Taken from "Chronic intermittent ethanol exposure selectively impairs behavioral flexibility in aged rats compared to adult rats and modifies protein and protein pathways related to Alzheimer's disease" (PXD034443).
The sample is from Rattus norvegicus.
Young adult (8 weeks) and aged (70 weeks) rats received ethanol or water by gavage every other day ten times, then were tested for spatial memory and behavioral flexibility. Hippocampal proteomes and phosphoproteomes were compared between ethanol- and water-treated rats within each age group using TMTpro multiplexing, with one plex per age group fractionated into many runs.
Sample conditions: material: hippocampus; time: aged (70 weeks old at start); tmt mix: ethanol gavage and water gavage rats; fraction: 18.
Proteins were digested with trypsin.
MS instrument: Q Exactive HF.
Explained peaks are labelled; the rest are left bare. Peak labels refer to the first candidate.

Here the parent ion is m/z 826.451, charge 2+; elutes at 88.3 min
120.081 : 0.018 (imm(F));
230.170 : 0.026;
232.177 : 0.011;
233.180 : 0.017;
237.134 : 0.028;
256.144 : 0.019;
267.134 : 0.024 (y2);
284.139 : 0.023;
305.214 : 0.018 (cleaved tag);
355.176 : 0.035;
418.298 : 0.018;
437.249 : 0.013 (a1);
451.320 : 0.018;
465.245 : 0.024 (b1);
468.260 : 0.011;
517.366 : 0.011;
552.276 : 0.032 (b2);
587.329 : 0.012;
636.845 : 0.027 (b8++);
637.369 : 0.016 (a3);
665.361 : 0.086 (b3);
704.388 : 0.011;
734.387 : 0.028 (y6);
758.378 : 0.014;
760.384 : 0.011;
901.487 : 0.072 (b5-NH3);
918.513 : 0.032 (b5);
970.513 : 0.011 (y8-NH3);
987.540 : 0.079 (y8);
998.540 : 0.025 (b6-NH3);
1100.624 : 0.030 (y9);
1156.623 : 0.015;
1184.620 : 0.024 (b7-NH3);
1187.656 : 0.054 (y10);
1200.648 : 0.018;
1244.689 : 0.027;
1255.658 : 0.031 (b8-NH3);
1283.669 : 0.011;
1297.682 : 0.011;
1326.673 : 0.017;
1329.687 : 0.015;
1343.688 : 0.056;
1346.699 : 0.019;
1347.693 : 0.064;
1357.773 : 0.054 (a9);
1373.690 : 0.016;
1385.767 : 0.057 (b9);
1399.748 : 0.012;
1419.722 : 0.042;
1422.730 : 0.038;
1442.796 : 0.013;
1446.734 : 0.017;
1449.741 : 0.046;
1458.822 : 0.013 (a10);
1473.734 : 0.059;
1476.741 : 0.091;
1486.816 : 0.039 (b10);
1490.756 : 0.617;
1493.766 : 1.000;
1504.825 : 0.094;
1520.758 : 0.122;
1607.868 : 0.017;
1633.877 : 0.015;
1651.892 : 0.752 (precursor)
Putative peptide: (tmtpro)-C(cam)SLPRPWALTF
Posterior probability: 99%
Runners-up: none
Elemental formula: C71[13C]7H119N17[15N]2O18S; Calculated mass: 1650.8877 Da; Explained intensity: 36%; Bonds covered: 7 of 10; Source protein: Fructose-bisphosphate aldolase C (Aldoc, P09117); Position in protein: 290-300; Taxon: Rattus norvegicus; Peptide ends: one end was not made by the enzyme; Residues whose order the peaks leave open: P4-R5, P6-A8